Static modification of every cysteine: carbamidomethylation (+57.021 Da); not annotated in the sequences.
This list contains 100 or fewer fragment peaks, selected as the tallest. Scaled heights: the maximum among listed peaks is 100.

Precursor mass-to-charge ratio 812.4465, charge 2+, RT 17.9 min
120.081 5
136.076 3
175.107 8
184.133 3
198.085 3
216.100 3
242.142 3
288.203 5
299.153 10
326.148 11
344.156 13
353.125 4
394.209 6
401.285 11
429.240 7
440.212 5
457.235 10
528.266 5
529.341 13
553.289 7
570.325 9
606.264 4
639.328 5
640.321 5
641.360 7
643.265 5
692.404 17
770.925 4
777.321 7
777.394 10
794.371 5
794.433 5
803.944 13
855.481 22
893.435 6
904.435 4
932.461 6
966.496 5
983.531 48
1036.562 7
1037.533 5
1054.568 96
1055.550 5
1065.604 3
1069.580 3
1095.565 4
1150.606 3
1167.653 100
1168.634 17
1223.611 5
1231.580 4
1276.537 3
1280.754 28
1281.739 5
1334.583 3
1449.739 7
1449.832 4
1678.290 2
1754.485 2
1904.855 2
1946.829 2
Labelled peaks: [(1167.653, "y9"), (1054.568, "y8"), (983.531, "y7"), (1280.754, "y10"), (855.481, "y6"), (692.404, "y5"), (344.156, "b4"), (803.944, "parent-NH3²⁺"), (529.341, "y4"), (326.148, "b4-H2O"), (401.285, "y3"), (457.235, "b5"), (570.325, "b6"), (553.289, "b6-NH3"), (641.360, "b7"), (288.203, "y2"), (440.212, "b5-NH3"), (966.496, "y7-NH3"), (1037.533, "y8-NH3"), (1223.611, "b11"), (1095.565, "b10"), (136.076, "imm(Y)"), (198.085, "b3-H2O"), (216.100, "b3"), (1150.606, "y9-NH3")]
Likeliest peptide: GASQIIAQYYQLIR
Match probability: 0.99
Chemical formula: C74H118N20O21; Precursor mass error: +0.2 ppm; Cleavages seen: 10 of 13; Neutral mass: 1622.878 Da

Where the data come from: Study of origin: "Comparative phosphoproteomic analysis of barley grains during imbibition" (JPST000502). Recorded for this sample: organism: Hordeum vulgare; strain: Golden Promise; material: embryo; extract: phosphopeptide enrichment (HAMMOC, titania). The digestion used trypsin. MS/MS acquired on TripleTOF 5600.